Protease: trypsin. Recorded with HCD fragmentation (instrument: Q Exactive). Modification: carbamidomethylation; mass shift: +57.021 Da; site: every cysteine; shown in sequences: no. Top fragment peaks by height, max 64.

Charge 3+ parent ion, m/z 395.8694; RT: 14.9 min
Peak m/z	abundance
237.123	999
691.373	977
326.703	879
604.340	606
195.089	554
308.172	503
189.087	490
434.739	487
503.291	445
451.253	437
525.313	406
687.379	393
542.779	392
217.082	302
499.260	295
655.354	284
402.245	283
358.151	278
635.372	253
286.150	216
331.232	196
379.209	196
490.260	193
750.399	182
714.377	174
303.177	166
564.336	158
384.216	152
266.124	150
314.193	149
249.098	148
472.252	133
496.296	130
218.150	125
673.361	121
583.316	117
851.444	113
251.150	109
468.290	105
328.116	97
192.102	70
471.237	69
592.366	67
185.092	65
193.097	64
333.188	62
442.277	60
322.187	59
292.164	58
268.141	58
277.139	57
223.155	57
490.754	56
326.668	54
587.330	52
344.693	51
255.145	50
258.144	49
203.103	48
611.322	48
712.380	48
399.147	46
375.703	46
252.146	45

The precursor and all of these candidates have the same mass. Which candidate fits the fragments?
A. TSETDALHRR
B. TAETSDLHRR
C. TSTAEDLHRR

Candidate A. A count of matched b and y ions gives 6 for A, 1 for B and 3 for C.

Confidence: 0.99
Fragment annotation:
326.70: y5++
189.09: b2
434.74: y7++
451.25: y3-NH3
542.78: y9++
499.26: y8++
635.37: y5-NH3
490.26: y8-H2O++
750.40: y6-NH3
564.34: y4-NH3
384.22: y6++
314.19: y2-NH3
851.44: y7-NH3
322.19: internal-ALH
490.75: y8-NH3++
375.70: y6-NH3++